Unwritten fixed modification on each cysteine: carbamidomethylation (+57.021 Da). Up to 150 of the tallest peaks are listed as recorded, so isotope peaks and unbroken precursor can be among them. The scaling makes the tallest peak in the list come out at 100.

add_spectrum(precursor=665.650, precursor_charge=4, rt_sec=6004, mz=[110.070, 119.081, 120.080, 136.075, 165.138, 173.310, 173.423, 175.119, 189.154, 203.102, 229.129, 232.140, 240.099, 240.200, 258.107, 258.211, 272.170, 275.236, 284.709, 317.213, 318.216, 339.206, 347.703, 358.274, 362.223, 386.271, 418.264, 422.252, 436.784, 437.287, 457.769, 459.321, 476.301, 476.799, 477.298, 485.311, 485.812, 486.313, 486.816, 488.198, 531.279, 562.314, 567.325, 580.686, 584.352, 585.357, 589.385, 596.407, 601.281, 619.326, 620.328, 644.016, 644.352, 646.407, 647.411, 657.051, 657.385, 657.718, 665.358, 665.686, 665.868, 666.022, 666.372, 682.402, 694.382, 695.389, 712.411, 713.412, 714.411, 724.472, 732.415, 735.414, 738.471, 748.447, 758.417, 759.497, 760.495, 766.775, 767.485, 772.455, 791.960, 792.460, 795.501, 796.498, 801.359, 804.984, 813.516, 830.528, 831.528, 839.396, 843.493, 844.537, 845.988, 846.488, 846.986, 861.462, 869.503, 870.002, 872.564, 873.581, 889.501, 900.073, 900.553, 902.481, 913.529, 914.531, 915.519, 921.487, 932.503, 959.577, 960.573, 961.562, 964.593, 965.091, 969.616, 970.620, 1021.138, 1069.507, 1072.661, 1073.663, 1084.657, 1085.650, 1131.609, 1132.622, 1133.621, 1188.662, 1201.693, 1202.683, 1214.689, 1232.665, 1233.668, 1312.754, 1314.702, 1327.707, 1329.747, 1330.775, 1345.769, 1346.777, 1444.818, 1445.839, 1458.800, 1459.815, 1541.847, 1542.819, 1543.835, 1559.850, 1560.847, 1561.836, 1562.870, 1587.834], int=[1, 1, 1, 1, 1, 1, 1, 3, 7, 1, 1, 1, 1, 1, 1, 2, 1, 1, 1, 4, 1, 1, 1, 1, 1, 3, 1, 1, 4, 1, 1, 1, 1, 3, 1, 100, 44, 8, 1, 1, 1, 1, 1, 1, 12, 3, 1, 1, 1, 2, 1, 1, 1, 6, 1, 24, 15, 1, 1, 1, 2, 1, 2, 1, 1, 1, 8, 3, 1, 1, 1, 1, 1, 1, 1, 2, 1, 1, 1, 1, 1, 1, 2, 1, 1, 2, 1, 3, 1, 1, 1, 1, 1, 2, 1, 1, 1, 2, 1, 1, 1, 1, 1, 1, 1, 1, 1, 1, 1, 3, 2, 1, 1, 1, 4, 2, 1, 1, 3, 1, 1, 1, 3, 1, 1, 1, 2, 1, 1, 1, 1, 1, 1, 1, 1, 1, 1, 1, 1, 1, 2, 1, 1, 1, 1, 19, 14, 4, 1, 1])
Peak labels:
y_1 175.119
y_5 584.352
y_6 712.411
y_7 872.564
y_7(2+) 436.784
y_8 969.616
y_8(2+) 485.311
y_16(2+) 900.073
y_17(2+) 964.593
y_18(2+) 1021.138
y_19(2+) 1085.650
y_22(3+) 843.493
b_3 362.223
b_5 619.326
b_6 732.415
b_12(2+) 682.402
b_15(2+) 845.988
y_2-NH3 229.129
y_5-NH3 567.325
y_6-NH3 695.389
y_8-NH3(2+) 476.799
b_12-NH3 1346.777
internal-EQ-H2O 240.099
internal-EQ 258.107
internal-PK[Dimethyl:2H(4)] 258.211
internal-QPL 339.206
internal-PK[Dimethyl:2H(4)]Q 386.271
internal-TEQE 488.198
internal-PK[Dimethyl:2H(4)]QPL 596.407
internal-PK[Dimethyl:2H(4)]QPLQ 724.472
y_7(2+) 13C 437.287
y_8-NH3(2+) 13C 477.298
y_8(2+) 13C 485.812
y_8(2+) 13C2 486.313
y_8(2+) 13C3 486.816
y_5 13C 585.357
b_5 13C 620.328
y_6 13C 713.412
y_6 13C2 714.411
y_17(2+) 13C 965.091
y_8 13C 970.620
Potential peptides:
- [Dimethyl:2H(4)]-VTEQEIEAIGK[Dimethyl:2H(4)]TLVDPK[Dimethyl:2H(4)]QPLQAR (40%)
- anything else (60%)

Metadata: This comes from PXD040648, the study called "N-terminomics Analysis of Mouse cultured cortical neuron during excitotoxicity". Sample: Mus musculus. Conditions of this sample: strain: C57BL/6; material: primary cortical neurons (embryonic, 7 days in vitro); medium: neurobasal medium with B27; extract: N-terminal peptide enrichment (TAILS); fraction: fraction 2. Digestion protease: trypsin. These are HCD spectra acquired on LTQ Orbitrap.